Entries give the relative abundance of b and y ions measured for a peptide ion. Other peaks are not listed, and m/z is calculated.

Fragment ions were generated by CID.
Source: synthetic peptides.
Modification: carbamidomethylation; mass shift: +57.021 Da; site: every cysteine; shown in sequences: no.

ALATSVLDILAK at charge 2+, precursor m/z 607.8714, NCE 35
> "185.13","0.13" [b2]
> "218.15","0.13" [y2]
> "256.17","0.13" [b3]
> "331.23","0.15" [y3]
> "336.72","0.01" [y6++]
> "357.21","0.18" [b4]
> "386.25","0.01" [y7++]
> "429.77","0.01" [y8++]
> "444.25","0.26" [b5]
> "444.32","0.26" [y4]
> "480.29","0.04" [y9++]
> "515.81","0.22" [y10++]
> "543.31","0.32" [b6]
> "559.34","0.48" [y5]
> "572.35","0.02" [y11++]
> "656.40","0.17" [b7]
> "672.43","1.00" [y6]
> "771.42","0.58" [b8]
> "771.50","0.58" [y7]
> "858.53","0.60" [y8]
> "884.51","0.11" [b9]
> "959.58","0.52" [y9]
> "997.59","0.21" [b10]
> "1030.61","0.81" [y10]
> "1068.63","0.09" [b11]
> "1143.70","0.01" [y11]

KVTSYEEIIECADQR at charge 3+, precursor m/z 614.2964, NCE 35
> "175.12","0.01" [y1]
> "228.17","0.01" [b2]
> "245.12","0.01" [y4++]
> "290.16","0.01" [b5++]
> "303.18","0.25" [y2]
> "325.14","0.15" [y5++]
> "329.22","0.03" [b3]
> "354.68","0.01" [b6++]
> "389.66","0.18" [y6++]
> "416.25","0.02" [b4]
> "418.20","0.42" [y3]
> "419.20","0.12" [b7++]
> "446.20","0.40" [y7++]
> "475.75","0.52" [b8++]
> "489.24","0.37" [y4]
> "502.75","0.06" [y8++]
> "532.29","0.68" [b9++]
> "567.27","0.04" [y9++]
> "579.31","0.12" [b5]
> "596.81","0.57" [b10++]
> "649.27","0.84" [y5]
> "676.82","0.30" [b11++]
> "708.36","0.06" [b6]
> "712.34","0.34" [b12++]
> "713.32","0.07" [y11++]
> "756.84","0.01" [y12++]
> "769.86","0.25" [b13++]
> "778.31","1.00" [y6]
> "807.36","0.02" [y13++]
> "833.89","0.26" [b14++]
> "837.40","0.29" [b7]
> "856.89","0.02" [y14++]
> "891.40","0.27" [y7]
> "950.48","0.70" [b8]
> "1004.48","0.01" [y8]
> "1063.57","0.23" [b9]
> "1133.53","0.01" [y9]
> "1192.61","0.09" [b10]
> "1352.64","0.01" [b11]
> "1538.70","0.01" [b13]

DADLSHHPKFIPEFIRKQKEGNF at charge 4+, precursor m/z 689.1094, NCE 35
> "280.13","0.02" [y2]
> "284.15","0.03" [y7+++]
> "302.10","0.23" [b3]
> "320.14","0.01" [b6++]
> "334.50","0.01" [b9+++]
> "336.19","0.01" [y8+++]
> "337.15","0.01" [y3]
> "373.88","0.05" [y9+++]
> "383.52","0.01" [b10+++]
> "415.18","0.04" [b4]
> "421.22","0.02" [b11+++]
> "422.90","0.04" [y10+++]
> "437.20","0.02" [b8++]
> "453.57","0.02" [b12+++]
> "465.92","0.02" [y11+++]
> "466.19","0.02" [y4]
> "496.58","0.02" [b13+++]
> "498.27","0.13" [y12+++]
> "501.24","0.10" [b9++]
> "502.21","0.06" [b5]
> "535.96","0.02" [y13+++]
> "545.60","0.02" [b14+++]
> "560.32","0.07" [y9++]
> "574.78","0.09" [b10++]
> "594.29","0.07" [y5]
> "627.68","0.10" [y15+++]
> "631.32","0.39" [b11++]
> "633.85","0.47" [y10++]
> "635.33","0.11" [b16+++]
> "639.27","0.21" [b6]
> "678.03","0.10" [b17+++]
> "679.85","0.19" [b12++]
> "698.37","0.04" [y11++]
> "705.72","0.19" [y17+++]
> "720.72","0.05" [b18+++]
> "722.35","0.03" [y6]
> "744.37","0.26" [b13++]
> "746.90","0.78" [y12++]
> "751.41","0.50" [y18+++]
> "763.41","0.13" [b19+++]
> "776.33","0.49" [b7]
> "803.44","0.32" [y13++]
> "818.11","1.00" [y20+++]
> "825.44","0.13" [b21+++]
> "856.46","0.01" [y21+++]
> "863.45","0.05" [b22+++]
> "873.38","0.01" [b8]
> "874.44","0.04" [b15++]
> "876.98","0.92" [y14++]
> "880.13","0.05" [y22+++]
> "941.02","0.19" [y15++]
> "952.49","0.01" [b16++]
> "989.55","0.91" [y16++]
> "1001.48","0.02" [b9]
> "1006.54","0.04" [y8]
> "1016.54","0.01" [b17++]
> "1080.57","0.01" [b18++]
> "1119.63","0.01" [y9]
> "1126.61","0.01" [y18++]
> "1144.62","0.01" [b19++]
> "1148.55","0.01" [b10]
> "1170.12","0.01" [y19++]
> "1226.67","0.01" [y20++]
> "1261.63","0.03" [b11]
> "1266.70","0.01" [y10]
> "1319.70","0.01" [y22++]
> "1395.74","0.01" [y11]
> "1492.79","0.02" [y12]
> "1605.87","0.01" [y13]
> "1752.94","0.01" [y14]

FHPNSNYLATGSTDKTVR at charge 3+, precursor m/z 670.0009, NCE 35
> "252.17","0.01" [y4++]
> "274.19","0.01" [y2]
> "285.13","0.16" [b2]
> "292.13","0.01" [b5++]
> "360.21","0.01" [y6++]
> "375.24","0.01" [y3]
> "382.19","0.01" [b3]
> "403.72","0.01" [y7++]
> "430.69","0.01" [b7++]
> "432.23","0.01" [y8++]
> "482.76","0.01" [y9++]
> "487.23","0.01" [b8++]
> "496.23","0.01" [b4]
> "503.33","0.02" [y4]
> "518.28","0.01" [y10++]
> "573.27","0.01" [b10++]
> "574.82","0.01" [y11++]
> "583.26","0.01" [b5]
> "618.36","0.01" [y5]
> "645.30","0.01" [b12++]
> "695.82","0.01" [b13++]
> "697.31","0.01" [b6]
> "713.37","0.01" [y13++]
> "719.40","0.01" [y6]
> "753.34","0.01" [b14++]
> "756.89","0.01" [y14++]
> "806.44","0.01" [y7]
> "813.91","0.01" [y15++]
> "817.38","0.01" [b15++]
> "860.37","0.01" [b7]
> "862.43","1.00" [y16++]
> "863.46","0.33" [y8]
> "867.91","0.01" [b16++]
> "917.44","0.01" [b17++]
> "930.96","0.01" [y17++]
> "964.51","0.01" [y9]
> "973.45","0.01" [b8]
> "1035.54","0.01" [y10]
> "1044.49","0.01" [b9]
> "1145.54","0.01" [b10]
> "1148.63","0.01" [y11]
> "1202.56","0.01" [b11]
> "1390.64","0.01" [b13]
> "1505.67","0.01" [b14]